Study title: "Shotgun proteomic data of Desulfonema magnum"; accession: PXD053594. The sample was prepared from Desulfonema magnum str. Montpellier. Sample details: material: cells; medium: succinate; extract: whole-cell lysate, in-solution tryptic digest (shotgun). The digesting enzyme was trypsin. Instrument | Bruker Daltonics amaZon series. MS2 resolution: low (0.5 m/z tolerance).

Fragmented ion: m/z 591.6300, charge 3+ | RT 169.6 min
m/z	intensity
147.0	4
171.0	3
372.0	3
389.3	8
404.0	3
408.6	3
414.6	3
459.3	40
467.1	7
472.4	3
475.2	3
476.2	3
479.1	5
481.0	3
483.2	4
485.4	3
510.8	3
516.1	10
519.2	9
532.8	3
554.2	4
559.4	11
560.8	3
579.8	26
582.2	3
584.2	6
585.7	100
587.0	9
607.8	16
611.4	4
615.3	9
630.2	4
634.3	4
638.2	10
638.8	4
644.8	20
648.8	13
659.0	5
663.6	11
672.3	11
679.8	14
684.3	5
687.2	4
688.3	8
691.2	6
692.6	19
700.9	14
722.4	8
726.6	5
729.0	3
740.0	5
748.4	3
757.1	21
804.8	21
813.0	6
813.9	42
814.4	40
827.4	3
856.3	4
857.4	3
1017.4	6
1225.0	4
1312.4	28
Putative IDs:
#1 EEILEEITQEVAEIK (near certain, 99%)
PTMs: none
Precursor error: -23.1 ppm
Explained intensity: 48%
Bonds covered: 7 of 14
Protein: Bifunctional protein FolD (folD, A0A975GM66)
Location: 13-27
Neutral mass: 1771.868 Da
Ions assigned:
585.7,parent-H2O+++
813.9,b14++
459.3,y8++
804.8,b14-H2O++
644.8,y11++
692.6,y12-H2O++ or b12++
607.8,b10++
648.8,b11-H2O++ or b11-NH3++
559.4,y5
516.1,y9++
389.3,y3
688.3,y6
856.3,b7
147.0,y1
485.4,b4
748.4,b13-H2O++